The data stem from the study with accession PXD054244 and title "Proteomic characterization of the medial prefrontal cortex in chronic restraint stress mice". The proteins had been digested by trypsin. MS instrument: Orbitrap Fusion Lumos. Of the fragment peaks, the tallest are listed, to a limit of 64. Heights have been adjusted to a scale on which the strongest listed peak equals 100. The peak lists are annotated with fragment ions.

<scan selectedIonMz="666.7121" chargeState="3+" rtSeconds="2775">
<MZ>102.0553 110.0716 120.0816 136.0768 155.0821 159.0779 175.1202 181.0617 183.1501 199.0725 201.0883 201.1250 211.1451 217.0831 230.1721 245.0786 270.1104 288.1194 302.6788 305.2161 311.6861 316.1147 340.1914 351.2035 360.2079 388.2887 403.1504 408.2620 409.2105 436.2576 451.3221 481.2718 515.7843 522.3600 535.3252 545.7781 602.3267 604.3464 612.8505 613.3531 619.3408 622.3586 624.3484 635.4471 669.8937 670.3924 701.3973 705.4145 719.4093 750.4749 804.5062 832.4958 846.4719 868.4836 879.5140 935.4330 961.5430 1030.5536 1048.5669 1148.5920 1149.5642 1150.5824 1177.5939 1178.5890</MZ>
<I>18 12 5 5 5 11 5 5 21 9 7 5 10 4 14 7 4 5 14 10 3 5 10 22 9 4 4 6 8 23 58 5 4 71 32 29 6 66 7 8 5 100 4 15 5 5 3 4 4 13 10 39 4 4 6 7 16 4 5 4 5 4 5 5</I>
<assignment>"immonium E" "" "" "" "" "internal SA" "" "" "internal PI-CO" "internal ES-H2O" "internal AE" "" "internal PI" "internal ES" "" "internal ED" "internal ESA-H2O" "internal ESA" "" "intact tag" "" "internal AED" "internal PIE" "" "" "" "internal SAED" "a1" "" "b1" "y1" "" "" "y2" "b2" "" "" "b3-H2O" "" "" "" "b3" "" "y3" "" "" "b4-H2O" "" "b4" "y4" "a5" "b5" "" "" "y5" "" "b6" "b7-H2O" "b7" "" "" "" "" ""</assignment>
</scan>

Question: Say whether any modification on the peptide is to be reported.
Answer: Yes, it is modified: a TMTpro tag on the N-terminus and a TMTpro tag on K13.

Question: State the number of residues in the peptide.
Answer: 13 amino acid residues.

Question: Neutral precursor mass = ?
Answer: The neutral mass is 1997.114 Da, from (m/z − 1.00728) × 3.

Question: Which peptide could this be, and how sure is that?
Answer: [+304.2071]-MVSPIESAEDLAK[+304.2071]
P(correct): 0.99